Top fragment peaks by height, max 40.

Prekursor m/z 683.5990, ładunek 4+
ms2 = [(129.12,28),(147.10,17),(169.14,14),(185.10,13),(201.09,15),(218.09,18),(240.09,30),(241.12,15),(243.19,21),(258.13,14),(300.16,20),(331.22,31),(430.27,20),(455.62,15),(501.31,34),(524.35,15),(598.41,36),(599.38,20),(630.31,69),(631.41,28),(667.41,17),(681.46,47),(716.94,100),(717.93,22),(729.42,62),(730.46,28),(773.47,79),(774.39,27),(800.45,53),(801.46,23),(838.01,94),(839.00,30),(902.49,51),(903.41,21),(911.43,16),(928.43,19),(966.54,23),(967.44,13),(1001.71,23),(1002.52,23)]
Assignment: NKELMDNM[Oxidation]RNVALEEQAVEAVLAK [uncertain]; NKELM[Oxidation]DNMRNVALEEQAVEAVLAK [uncertain]
Measured neutral mass: 2730.367 Da
Identified fragments (best match):
* 147.10 = y1 +K
* 218.09 = y2 +A
* 331.22 = y3 +L
* 430.27 = y4 +V
* 501.31 = y5 +A
* 630.31 = y6 +E
* 729.42 = y7 +V
* 800.45 = y8 +A
* 928.43 = y9 +Q
* 681.46 = b11++
* 716.94 = b12++ +A
* 773.47 = b13++ +L
* 838.01 = b14++ +E
* 902.49 = b15++ +E
* 966.54 = b16++ +Q
* 129.12 = y1-H2O
* 201.09 = y2-NH3
* 911.43 = y9-NH3
* 243.19 = b2 or b4++
* 631.41 = y6 M+1
* 730.46 = y7 M+1
* 801.46 = y8 M+1

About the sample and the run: The enzyme used for digestion was trypsin. Spectra were recorded on Orbitrap Fusion using HCD fragmentation. Low-resolution MS/MS; allow 0.5 m/z on fragment masses.